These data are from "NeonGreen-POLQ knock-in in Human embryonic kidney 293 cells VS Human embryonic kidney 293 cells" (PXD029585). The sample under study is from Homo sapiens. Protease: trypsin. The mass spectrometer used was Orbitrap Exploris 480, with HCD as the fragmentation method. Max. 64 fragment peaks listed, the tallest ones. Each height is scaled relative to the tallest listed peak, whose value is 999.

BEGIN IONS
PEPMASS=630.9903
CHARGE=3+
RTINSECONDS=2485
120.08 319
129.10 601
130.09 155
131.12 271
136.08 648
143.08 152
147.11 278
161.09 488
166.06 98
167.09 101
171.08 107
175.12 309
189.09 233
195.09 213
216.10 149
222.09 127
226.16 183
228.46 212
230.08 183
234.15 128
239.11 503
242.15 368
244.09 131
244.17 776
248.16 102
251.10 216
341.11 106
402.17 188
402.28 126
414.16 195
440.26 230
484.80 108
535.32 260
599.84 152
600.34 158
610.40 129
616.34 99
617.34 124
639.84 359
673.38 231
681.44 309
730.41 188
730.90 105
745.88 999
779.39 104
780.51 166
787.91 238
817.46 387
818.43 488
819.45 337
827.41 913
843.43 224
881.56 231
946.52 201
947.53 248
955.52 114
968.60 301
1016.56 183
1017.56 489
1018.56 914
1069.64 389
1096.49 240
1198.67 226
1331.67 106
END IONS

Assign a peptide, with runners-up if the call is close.
* TSQDNFETSTVARPIPK - near certain, 99%

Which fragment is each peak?
147.11 -> y1+, 244.17 -> y2+, 610.40 -> y5+, 681.44 -> y6+, 780.51 -> y7+, 881.56 -> y8+, 968.60 -> y9+, 484.80 -> y9++, 1069.64 -> y10+, 535.32 -> y10++, 1198.67 -> y11+, 599.84 -> y11++, 673.38 -> y12++, 730.41 -> y13++, 787.91 -> y14++, 189.09 -> b2+, 129.10 -> y1-H2O+, 130.09 -> y1-NH3+, 226.16 -> y2-H2O+, 779.39 -> y14-NH3++, 843.43 -> y15-NH3++, 171.08 -> b2-H2O+, 414.16 -> b4-H2O+, 161.09 -> a2+, 120.08 -> imm. F